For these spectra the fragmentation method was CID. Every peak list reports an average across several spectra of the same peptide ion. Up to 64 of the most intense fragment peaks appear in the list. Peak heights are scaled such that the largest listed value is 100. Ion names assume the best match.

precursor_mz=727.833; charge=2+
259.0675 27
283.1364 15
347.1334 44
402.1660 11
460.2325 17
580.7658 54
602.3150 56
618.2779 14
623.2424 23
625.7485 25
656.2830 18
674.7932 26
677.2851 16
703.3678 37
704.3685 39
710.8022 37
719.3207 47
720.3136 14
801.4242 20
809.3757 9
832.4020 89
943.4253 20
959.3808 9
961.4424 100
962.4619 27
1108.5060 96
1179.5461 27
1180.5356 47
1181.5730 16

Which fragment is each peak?
- y5, 602.32
- y6, 703.37
- y7, 832.40
- y8, 961.44
- y9, 1108.51
- y10, 1179.55
- b3, 347.13
- b5, 623.24
- y8-H2O, 943.43
- b2-NH3, 259.07
- b3-CH4SO, 283.14
- y8 isotope, 962.46

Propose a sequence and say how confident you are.
1) M[+15.9949]QAFEETAEVQR: very strong, 99%